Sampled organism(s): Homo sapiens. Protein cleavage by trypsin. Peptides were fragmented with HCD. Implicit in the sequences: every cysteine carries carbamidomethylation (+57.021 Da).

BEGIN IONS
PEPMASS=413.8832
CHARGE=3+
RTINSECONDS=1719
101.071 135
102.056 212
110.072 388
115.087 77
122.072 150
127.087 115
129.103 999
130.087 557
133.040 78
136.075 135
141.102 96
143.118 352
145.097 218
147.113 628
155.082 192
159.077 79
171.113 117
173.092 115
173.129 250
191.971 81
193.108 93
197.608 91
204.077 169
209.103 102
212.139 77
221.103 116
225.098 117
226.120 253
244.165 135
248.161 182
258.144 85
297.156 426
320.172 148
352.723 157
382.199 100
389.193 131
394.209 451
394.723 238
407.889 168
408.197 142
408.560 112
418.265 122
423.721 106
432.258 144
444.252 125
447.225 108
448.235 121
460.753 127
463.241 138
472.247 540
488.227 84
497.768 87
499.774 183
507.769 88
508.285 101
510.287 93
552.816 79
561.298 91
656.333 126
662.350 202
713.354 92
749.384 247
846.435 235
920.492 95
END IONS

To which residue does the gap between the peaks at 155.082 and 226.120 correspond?
The interval measures 71.038 and matches alanine (A), residue mass 71.037.

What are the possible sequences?
* PGAAPPSTEERK (0.99)

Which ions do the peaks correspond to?
imm E	102.056
a2+	127.087
y1-H2O+	129.103
y1-NH3+	130.087
y1+	147.113
b2+	155.082
b3+	226.120
b4+	297.156
b5+	394.209
y7++	423.721
y3+	432.258
y8-H2O++	463.241
y8++	472.247
y9++	507.769
y4+	561.298
y5+	662.350
y6+	749.384
y7+	846.435

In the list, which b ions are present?
b2, b3, b4 and b5.

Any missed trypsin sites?
1, on the C-terminal side of R11.

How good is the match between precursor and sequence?
The mass error is +1.8 ppm, as the calculated m/z is 413.8824.

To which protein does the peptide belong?
Mediator of RNA polymerase II transcription subunit 12 (MED12, Q93074), residues 1772 to 1783.